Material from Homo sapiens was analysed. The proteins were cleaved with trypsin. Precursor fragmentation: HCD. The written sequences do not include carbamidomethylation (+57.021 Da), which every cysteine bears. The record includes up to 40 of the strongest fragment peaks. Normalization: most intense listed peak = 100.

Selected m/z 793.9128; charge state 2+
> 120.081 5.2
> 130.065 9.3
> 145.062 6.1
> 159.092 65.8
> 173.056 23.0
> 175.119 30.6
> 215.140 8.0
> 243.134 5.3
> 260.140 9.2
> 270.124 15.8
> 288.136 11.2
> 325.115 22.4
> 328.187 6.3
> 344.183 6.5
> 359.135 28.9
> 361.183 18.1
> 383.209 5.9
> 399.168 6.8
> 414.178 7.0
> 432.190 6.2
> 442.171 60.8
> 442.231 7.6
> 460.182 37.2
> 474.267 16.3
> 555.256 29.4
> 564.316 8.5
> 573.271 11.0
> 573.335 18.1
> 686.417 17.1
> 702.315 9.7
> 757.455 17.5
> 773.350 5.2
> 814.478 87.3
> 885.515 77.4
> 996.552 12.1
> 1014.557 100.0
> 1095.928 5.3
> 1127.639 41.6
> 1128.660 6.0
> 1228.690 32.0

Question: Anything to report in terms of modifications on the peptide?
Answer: Yes (carbamylation on the N-terminus).

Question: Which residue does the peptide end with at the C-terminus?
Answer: R (arginine).

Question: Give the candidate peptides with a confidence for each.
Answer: [Carbamyl]-EWTLEAGALVLADR
Confidence: 99%
Competing matches: n/a

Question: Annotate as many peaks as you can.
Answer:
a1+	145.062
immonium W	159.092
b1+	173.056
y1+	175.119
internal TL	215.140
internal LE	243.134
internal WT-CO	260.140
internal WT-H2O	270.124
internal WT	288.136
internal TLE	344.183
b2+	359.135
y3+	361.183
a3+	432.190
b3-H2O+	442.171
b3+	460.182
y4+	474.267
b4-H2O+	555.256
b4+	573.271
y5+	573.335
y6+	686.417
b5+	702.315
y7+	757.455
b6+	773.350
y8+	814.478
y9+	885.515
y10-H2O+	996.552
y10+	1014.557
y11+	1127.639
y12+	1228.690

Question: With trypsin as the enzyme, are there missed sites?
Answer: Zero.

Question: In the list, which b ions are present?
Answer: b1, b2, b3, b4, b5 and b6.

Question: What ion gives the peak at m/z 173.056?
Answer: That peak, m/z 173.056, is b1+: the first residue (E), charge 1+.

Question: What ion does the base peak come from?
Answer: The peak at m/z 1014.557 is assigned to y10+, which represents the last 10 residues (EAGALVLADR), charge 1+.